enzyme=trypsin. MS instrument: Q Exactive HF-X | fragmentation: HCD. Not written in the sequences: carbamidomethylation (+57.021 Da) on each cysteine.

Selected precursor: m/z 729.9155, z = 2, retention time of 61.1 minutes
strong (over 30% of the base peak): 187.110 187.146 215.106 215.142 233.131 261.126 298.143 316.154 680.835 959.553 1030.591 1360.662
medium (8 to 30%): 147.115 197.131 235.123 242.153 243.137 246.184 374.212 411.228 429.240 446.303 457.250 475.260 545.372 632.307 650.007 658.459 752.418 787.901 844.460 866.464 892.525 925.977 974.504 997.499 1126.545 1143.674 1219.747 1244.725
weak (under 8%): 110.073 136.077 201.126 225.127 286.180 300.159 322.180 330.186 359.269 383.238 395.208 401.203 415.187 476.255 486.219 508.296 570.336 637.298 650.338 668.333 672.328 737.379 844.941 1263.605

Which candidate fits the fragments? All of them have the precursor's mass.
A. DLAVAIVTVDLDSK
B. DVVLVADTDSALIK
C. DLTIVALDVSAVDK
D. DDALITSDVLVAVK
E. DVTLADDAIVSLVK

DVTLADDAIVSLVK, choice E. How many b and y ions does each candidate match? 2 for A, 4 for B, 1 for C, 3 for D and 13 for E.

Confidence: confident
Annotated peaks: y1 = 147.115; a2 = 187.110; TL-CO internal = 187.146; TL-H2O internal = 197.131; VT internal = 201.126; b2 = 215.106; TL internal = 215.142; y2 = 246.184; TLA internal = 286.180; b3-H2O = 298.143; LAD internal = 300.159; b3 = 316.154; y3 = 359.269; b4-H2O = 411.228; LADD internal = 415.187; b4 = 429.240; y4 = 446.303; y5 = 545.372; y6 = 658.459; y9 = 959.553; y10 = 1030.591; y11 = 1143.674; y12 = 1244.725